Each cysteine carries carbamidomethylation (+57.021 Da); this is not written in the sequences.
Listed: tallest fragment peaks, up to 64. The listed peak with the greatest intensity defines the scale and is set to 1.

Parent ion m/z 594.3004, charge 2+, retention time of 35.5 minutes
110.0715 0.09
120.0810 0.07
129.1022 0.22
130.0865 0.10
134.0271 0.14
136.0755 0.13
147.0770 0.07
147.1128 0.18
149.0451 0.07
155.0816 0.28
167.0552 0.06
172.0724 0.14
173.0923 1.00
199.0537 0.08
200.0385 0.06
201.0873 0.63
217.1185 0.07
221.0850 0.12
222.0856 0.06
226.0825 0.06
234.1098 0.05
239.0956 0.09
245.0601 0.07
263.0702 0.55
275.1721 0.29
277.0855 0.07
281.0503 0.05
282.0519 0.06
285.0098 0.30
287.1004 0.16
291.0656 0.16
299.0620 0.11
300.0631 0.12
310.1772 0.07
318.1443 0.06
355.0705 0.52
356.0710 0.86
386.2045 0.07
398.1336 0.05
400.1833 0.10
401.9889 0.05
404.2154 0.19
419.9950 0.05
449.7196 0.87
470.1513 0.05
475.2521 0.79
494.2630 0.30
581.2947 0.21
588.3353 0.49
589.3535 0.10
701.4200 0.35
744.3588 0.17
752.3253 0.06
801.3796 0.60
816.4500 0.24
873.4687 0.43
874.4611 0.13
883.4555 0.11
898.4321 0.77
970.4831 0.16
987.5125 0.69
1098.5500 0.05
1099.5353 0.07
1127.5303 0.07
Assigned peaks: 147.1128 (y1) | 275.1721 (y3) | 404.2154 (y4) | 475.2521 (y5) | 588.3353 (y6) | 701.4200 (y7) | 816.4500 (y8) | 873.4687 (y9) | 987.5125 (y10) | 494.2630 (y10(2+)) | 201.0873 (b2) | 129.1022 (y1-18) | 130.0865 (y1-17) | 386.2045 (y4-18) | 970.4831 (y10-17) | 1098.5500 (y11-18) | 1099.5353 (y11-17) | 470.1513 (b5-17) | 173.0923 (a2) | 172.0724 (internal-NG) | 287.1004 (internal-NGD) | 400.1833 (internal-NGDL)
Best match: AENGDLIAEGAK - 99%
Modifications: none | Calculated mass: 1186.5830 Da | Mass error: +2.7 ppm | Cleavages seen: 9 of 11 | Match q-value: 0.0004 | Protein match: Dihydropyrimidinase (dpys, B1H1J6) | Residues: 189-200 | Protein's organism: Danio rerio | Precursor neutral mass: 1186.586 Da

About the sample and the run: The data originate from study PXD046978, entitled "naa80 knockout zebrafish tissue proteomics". The biological source of the sample is Danio rerio. Proteolytic enzyme: trypsin. MS2 spectra: HCD, acquired on Orbitrap Exploris 480.